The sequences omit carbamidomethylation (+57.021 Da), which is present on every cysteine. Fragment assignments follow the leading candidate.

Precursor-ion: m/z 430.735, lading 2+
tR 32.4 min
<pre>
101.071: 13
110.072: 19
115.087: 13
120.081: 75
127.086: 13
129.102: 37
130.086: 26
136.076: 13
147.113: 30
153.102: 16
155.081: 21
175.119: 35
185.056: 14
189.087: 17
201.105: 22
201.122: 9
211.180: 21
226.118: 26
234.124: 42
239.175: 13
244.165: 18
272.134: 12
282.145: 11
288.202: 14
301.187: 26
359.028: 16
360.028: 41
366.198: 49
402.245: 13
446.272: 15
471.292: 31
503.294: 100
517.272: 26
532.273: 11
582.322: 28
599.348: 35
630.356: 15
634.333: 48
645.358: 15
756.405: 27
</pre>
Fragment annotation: 101.071 imm. Q, 120.081 imm. F, 129.102 y1-H2O, 130.086 y1-NH3, 147.113 y1, 234.124 a2, 244.165 y2, 301.187 y3, 471.292 y5, 582.322 y6-NH3, 599.348 y6
Candidates, best first:
1. NFQGIGPK: confident, 99%
Modified residues: none; Chemical formula: C39H61N11O11; Backbone bonds with an ion: 5 of 7; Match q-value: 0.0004; From protein: Macrophage metalloelastase (MMP12, P39900); Observed mass: 859.455 Da

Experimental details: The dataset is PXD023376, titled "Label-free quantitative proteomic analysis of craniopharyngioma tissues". The biological source of the sample is Homo sapiens. Recorded for this sample: material: tumor tissue; clinical group: papillary craniopharyngioma. The proteins had been digested by trypsin. Tandem mass spectra were obtained on Q Exactive Plus by means of HCD fragmentation.